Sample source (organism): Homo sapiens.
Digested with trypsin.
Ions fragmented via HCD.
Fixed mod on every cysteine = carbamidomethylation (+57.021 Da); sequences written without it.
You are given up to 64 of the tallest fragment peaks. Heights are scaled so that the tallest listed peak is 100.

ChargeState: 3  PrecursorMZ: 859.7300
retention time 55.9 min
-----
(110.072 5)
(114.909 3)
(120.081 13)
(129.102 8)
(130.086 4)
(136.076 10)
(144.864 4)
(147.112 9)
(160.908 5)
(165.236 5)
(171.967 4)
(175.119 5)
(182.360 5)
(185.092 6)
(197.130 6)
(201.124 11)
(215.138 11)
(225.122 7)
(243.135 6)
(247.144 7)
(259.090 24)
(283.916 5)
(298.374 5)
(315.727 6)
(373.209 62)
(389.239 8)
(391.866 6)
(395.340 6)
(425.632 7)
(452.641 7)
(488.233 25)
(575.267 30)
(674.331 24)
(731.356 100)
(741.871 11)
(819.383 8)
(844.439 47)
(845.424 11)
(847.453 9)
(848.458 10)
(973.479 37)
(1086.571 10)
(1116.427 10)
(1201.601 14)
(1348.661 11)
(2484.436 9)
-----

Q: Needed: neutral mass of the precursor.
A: Subtract 1.00728 from the m/z and multiply the result by 3: 2576.168 Da.

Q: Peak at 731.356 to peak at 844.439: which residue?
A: The observed gap, 113.083, agrees with the residue mass of leucine or isoleucine (L/I), 113.084.

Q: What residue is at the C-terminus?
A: K, that is, lysine.

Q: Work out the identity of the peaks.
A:
147.112 y1
373.209 y3
488.233 y4
575.267 y5
674.331 y6
731.356 y7
844.439 y8
973.479 y9
1086.571 y10
1201.601 y11
1348.661 y12
259.090 b2
1116.427 b10
129.102 y1-H2O
130.086 y1-NH3
215.138 internal EI-CO
225.122 internal EI-H2O
243.135 internal EI
120.081 immonium F

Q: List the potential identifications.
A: EEIEEEANGDIFDIEIGVSDPEK (high, 99%)